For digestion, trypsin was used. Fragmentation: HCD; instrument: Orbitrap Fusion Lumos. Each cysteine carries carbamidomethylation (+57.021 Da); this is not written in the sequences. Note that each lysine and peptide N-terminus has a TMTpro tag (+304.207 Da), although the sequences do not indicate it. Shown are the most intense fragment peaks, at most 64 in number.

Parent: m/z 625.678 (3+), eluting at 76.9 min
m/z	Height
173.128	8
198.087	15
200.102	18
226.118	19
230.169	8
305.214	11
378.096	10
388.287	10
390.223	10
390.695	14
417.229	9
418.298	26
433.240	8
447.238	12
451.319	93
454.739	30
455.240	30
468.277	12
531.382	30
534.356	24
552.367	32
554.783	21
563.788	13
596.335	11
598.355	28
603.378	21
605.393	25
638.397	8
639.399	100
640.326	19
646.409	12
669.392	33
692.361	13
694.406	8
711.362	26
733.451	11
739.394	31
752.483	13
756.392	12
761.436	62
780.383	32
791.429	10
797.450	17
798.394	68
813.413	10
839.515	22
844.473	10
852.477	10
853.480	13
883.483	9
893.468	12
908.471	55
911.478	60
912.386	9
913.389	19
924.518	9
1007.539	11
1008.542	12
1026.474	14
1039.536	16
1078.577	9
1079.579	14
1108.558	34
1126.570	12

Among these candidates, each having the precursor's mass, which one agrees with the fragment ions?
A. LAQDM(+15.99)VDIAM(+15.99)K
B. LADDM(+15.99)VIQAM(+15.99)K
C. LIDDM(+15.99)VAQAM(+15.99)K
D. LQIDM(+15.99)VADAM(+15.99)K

LIDDM(+15.99)VAQAM(+15.99)K, option C.

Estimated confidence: 99%
Matched peaks: 451.319 is y1; 598.355 is y2; 669.392 is y3; 797.450 is y4; 418.298 is b1; 531.382 is b2; 646.409 is b3; 761.436 is b4; 908.471 is b5; 1007.539 is b6; 1078.577 is b7; 534.356 is y2-CH4SO; 605.393 is y3-CH4SO; 733.451 is y4-CH4SO; 844.473 is b5-CH4SO; 378.096 is internal-DDM(+15.99); 305.214 is tag ion; 1008.542 is b6 13C